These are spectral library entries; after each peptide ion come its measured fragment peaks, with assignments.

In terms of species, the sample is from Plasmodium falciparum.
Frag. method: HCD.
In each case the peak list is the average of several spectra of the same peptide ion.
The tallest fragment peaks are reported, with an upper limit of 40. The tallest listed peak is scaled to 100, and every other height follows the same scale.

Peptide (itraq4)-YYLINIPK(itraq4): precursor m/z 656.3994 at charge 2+
130.065; 23%
132.081; 27%
136.076; 22% "Imm-Y"
142.065; 8%
145.109; 16% "tag ion"
147.092; 12%
159.092; 15%
169.076; 9%
175.087; 18%
187.087; 11%
291.215; 60% "y(1)"
306.160; 8%
370.257; 7% "y(2)-H2O"
388.267; 100% "y(2)"
395.178; 25%
402.247; 12%
404.225; 24%
404.300; 19%
471.235; 9% "b(2)"
507.289; 49%
519.253; 22%
543.821; 8%
544.320; 10%
556.318; 9%
567.364; 9%
584.320; 25% "b(3)"
600.862; 13%
615.394; 9% "y(4)"
618.320; 16%
620.374; 19%
662.413; 9%
664.416; 55%
692.417; 9%
728.478; 8% "y(5)"
757.940; 15%
758.441; 15%
789.349; 14%
811.447; 9% "b(5)"
880.488; 14%
979.557; 8%
Confidence: 0.99

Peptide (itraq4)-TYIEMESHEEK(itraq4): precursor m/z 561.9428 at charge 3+
102.055; 15% "Imm-E"
110.071; 94% "Imm-H"
145.109; 16% "tag ion"
225.098; 13% "SH internal"
237.123; 9%
246.157; 10% "b(1)"
265.118; 10%
343.683; 69% "y(4)++"
387.198; 91% "y(5)++"
420.256; 43% "y(2)"
517.240; 22% "y(7)++"
522.303; 19% "b(3)"
531.288; 21% "y(3)-H2O"
549.299; 83% "y(3)"
554.266; 15%
555.604; 13%
555.938; 100% "prec-H2O+++"
559.258; 19% "b(8)-H2O++"
568.263; 23% "b(8)++"
581.762; 17% "y(8)++"
632.784; 29% "b(9)++"
638.303; 25% "y(9)++"
651.346; 62% "b(4)"
686.358; 33% "y(4)"
694.788; 11%
697.808; 10%
719.834; 32% "y(10)++"
720.336; 35% "y(10)++ M+1"
758.817; 11%
759.317; 15%
761.353; 10%
770.358; 88%
773.390; 25% "y(5)"
782.387; 37% "b(5)"
902.433; 13% "y(6)"
911.429; 49% "b(6)"
980.451; 11% "b(7)-H2O"
998.461; 39% "b(7)"
1033.471; 11% "y(7)"
1162.518; 10% "y(8)"
Confidence: 0.99

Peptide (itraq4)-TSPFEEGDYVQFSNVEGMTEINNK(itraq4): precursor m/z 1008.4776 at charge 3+
110.072; 19%
127.087; 10%
129.103; 10%
136.076; 100% "Imm-Y"
145.109; 37% "tag ion"
175.120; 9%
186.124; 10%
201.124; 10%
202.083; 20% "SN internal"
213.088; 11% "TE-H2O internal"
216.099; 10%
228.135; 22% "VQ internal"
228.183; 22%
229.094; 12% "NN internal"
230.078; 11%
231.098; 10% "TE internal"
244.093; 12%
246.157; 9% "b(1)"
291.216; 100% "y(1)"
333.190; 18% "b(2)"
388.233; 11% "y(2)-NH3"
388.269; 9%
404.301; 18%
405.259; 42% "y(2)"
502.276; 15% "y(3)-NH3"
519.302; 60% "y(3)"
577.312; 25% "b(4)"
632.387; 33% "y(4)"
675.265; 10% "PFEEGD internal"
706.356; 40% "b(5)"
761.431; 17% "y(5)"
835.399; 27% "b(6)"
862.480; 26% "y(6)"
1050.542; 27% "y(8)"
1142.514; 10% "a(9)"
1162.563; 9% "y(9)-NH3"
1170.510; 46% "b(9)"
1179.584; 21% "y(9)"
1269.579; 23% "b(10)"
1397.637; 12% "b(11)"
Confidence: 0.99

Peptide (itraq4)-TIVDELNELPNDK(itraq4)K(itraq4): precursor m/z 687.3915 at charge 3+
145.108; 6% "tag ion"
163.119; 6%
246.157; 6% "b(1)"
282.209; 18% "y(2)++"
291.214; 18% "y(1)"
359.241; 7% "b(2)"
388.267; 31%
419.310; 11%
430.314; 5% "a(3)"
444.268; 7%
445.271; 57% "y(5)++"
458.309; 10% "b(3)"
501.813; 18% "y(6)++"
529.777; 7%
563.411; 37% "y(2)"
571.332; 6%
573.336; 41% "b(4)"
589.295; 8%
593.827; 7%
599.327; 6% "PNDK(itraq4) internal"
601.839; 8%
602.339; 100%
611.363; 7%
614.435; 5%
615.383; 9%
623.356; 6% "y(8)++"
631.019; 6%
633.719; 9%
678.440; 6% "y(3)"
681.387; 6% "prec-H2O+++"
681.718; 9% "prec-NH3+++"
702.379; 41% "b(5)"
745.431; 7%
801.935; 5% "y(11)++"
815.464; 20% "b(6)"
887.531; 8%
889.534; 66% "y(5)"
929.506; 12% "b(7)"
958.533; 6%
1058.548; 8% "b(8)"
Confidence: 0.99

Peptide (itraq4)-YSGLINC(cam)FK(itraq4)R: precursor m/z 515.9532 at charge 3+
136.076; 29% "Imm-Y"
145.108; 23% "tag ion"
175.119; 23% "y(1)"
177.087; 17%
223.108; 7%
258.145; 7% "SGL internal"
290.114; 13%
291.215; 16%
308.125; 8%
308.173; 8% "b(1)"
345.227; 9%
393.212; 8%
402.248; 7%
434.733; 11% "y(5)++"
444.294; 13%
452.227; 20% "b(3)"
485.617; 7%
491.274; 16% "y(6)++"
509.950; 8% "prec-H2O+++"
510.281; 16% "prec-NH3+++"
537.316; 19% "a(4)"
547.818; 8% "y(7)++"
565.311; 47% "b(4)"
576.328; 26% "y(8)++"
594.386; 9% "y(3)"
611.333; 7% "y(9)-NH3++"
616.310; 7%
619.844; 85% "y(9)++"
678.397; 10% "b(5)"
692.866; 11%
701.376; 100%
741.428; 22%
754.416; 12% "y(4)"
773.440; 7%
851.432; 12% "y(5)-NH3"
868.459; 35% "y(5)"
885.536; 7%
886.524; 9%
981.544; 15% "y(6)"
1257.643; 13%
Confidence: 0.99